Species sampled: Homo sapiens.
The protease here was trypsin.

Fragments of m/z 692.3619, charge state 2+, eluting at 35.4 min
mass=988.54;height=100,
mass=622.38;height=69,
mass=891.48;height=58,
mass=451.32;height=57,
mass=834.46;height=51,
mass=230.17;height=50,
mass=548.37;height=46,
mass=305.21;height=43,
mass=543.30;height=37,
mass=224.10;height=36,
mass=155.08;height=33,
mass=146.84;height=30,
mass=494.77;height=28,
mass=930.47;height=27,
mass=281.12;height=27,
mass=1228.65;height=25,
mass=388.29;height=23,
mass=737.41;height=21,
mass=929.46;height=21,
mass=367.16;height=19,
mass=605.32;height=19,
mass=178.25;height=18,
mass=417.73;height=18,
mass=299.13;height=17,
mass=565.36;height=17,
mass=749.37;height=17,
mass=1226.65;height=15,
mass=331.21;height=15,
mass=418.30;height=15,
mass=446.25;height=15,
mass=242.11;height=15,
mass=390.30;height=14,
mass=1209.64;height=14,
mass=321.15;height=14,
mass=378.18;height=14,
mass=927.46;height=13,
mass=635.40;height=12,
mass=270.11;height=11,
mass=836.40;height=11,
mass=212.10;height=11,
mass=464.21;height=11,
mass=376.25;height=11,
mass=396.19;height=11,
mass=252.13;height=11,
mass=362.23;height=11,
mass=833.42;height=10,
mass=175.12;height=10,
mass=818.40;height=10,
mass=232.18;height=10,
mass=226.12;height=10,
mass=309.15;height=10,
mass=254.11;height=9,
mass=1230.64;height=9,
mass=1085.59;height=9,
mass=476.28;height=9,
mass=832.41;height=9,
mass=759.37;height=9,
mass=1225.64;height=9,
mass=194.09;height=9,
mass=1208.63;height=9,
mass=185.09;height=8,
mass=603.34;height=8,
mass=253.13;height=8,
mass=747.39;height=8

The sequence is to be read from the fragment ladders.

Precursor m/z = 692.3619, charge = 2+, neutral mass = 1382.709 Da.

The y series is read from the C-terminus and starts from water plus a proton (19.018):
y1 451.32: +432.30 = K(+304.21)
y2 565.36: +114.04 = N
y3 622.38: +57.02 = G
y4 737.41: +115.03 = D
y5 834.46: +97.05 = P
y6 891.48: +57.02 = G
y7 988.54: +97.06 = P
y8 1085.59: +97.05 = P
What remains between the final y ion and the whole peptide (MH+)? 298.13 = a gap, left open

Here is the b series, read from the N-terminus and starting from a proton (1.007):
b2 155.08: +154.07 = a gap (could be G + P, in either order)
b3 242.11: +87.03 = S
b4 299.13: +57.02 = G
b5 396.19: +97.06 = P

What the steps support is [154.07 Da]SGPPGPDGNK[TMTpro]; they leave the rest open.

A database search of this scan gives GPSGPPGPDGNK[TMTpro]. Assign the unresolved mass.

Gap 154.07 -> GP (154.074)
The whole peptide comes to 1382.711 Da, against 1382.709 measured.

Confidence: 99%
Annotated peaks:
y1: 451.32
y2: 565.36
y3: 622.38
y4: 737.41
y5: 834.46
y6: 891.48
y6^2+: 446.25
y7: 988.54
y7^2+: 494.77
y8: 1085.59
y8^2+: 543.30
b2: 155.08
b3: 242.11
b4: 299.13
b5: 396.19
b3-18: 224.10
b4-18: 281.12
b5-18: 378.18
int. PS: 185.09
int. GPP: 252.13
int. GPD: 270.11
int. GPPG: 309.15
int. PGPD: 367.16
int. PPGPD: 464.21
whole tag: 305.21